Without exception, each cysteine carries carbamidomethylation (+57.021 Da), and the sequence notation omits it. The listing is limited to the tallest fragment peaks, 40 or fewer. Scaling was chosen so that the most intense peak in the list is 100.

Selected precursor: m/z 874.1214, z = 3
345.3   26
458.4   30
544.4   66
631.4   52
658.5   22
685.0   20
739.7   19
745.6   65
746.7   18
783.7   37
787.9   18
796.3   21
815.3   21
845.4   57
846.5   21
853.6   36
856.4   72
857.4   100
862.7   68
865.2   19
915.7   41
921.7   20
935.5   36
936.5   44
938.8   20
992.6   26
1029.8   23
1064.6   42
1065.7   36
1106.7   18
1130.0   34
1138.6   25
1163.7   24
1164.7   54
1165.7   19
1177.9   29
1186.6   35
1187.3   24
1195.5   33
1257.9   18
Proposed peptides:
1) KPTQNYIFNEQNNNGLSSLIIGR, secure, 99%
Modifications: none
Calculated monoisotopic mass: 2619.3405 Da
Backbone bonds with an ion: 12 of 22
Protein: non-specific protein-tyrosine kinase (capB, A0A0H3K5M2)
Taxon: Staphylococcus aureus
Measured neutral mass: 2619.342 Da
Residues the ladder does not order: K1-I7, E10-Q11, G15-L16, S18-L19, G22-R23
Marked peaks: {"345.3": "y3", "458.4": "y4", "658.5": "y6", "739.7": "b12++", "745.6": "y7", "746.7": "y7 isotope", "796.3": "b13++", "815.3": "y15++", "845.4": "b7", "846.5": "b7 isotope", "853.6": "b14++", "915.7": "y9", "938.8": "b16++", "992.6": "b8", "1029.8": "y10", "1106.7": "b9", "1138.6": "b20++ or y20-H2O++", "1195.5": "b21++", "1257.9": "y12"}

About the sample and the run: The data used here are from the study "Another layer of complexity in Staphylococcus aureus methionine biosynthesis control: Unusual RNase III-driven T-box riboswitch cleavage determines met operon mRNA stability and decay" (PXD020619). organism=Staphylococcus aureus subsp. aureus str. Newman. Digested with trypsin. MS2 fragmentation method: CID. Fragment m/z values are accurate only to about 0.5.